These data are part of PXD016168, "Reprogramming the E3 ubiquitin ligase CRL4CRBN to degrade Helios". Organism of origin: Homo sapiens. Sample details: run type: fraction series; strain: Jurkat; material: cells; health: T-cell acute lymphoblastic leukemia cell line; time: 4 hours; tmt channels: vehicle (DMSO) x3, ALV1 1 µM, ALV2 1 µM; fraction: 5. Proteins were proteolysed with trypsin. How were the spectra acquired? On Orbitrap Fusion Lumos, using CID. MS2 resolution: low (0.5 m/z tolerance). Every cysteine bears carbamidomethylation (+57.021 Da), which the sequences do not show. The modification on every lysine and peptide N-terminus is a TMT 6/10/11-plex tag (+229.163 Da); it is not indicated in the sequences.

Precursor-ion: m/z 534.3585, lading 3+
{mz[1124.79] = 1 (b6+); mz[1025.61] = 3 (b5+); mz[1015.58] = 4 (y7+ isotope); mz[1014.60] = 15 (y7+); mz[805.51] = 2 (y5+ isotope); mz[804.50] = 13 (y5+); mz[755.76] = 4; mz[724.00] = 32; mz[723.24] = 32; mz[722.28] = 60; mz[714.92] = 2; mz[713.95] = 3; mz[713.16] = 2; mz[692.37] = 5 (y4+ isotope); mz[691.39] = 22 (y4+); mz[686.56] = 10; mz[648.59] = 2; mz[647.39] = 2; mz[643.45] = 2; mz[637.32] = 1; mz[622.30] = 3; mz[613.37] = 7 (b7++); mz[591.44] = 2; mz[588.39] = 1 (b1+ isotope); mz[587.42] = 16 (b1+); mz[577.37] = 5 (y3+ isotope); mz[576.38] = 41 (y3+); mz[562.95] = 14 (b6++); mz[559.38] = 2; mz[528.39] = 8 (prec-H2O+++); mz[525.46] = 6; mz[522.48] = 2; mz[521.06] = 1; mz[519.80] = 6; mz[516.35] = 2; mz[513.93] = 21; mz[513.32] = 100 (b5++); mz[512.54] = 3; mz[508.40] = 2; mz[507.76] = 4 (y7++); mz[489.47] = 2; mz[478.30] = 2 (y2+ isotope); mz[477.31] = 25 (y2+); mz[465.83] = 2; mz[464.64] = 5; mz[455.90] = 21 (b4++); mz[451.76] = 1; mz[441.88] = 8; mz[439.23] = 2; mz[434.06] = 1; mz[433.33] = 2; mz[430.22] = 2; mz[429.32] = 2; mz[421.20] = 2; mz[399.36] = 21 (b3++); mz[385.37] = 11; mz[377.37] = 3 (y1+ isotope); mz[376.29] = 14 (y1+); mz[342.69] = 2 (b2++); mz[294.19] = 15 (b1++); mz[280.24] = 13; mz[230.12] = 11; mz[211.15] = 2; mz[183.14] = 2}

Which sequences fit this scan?
* KPILDVTK [near certain]

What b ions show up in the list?
b1, b2, b3, b4, b5, b6 and b7.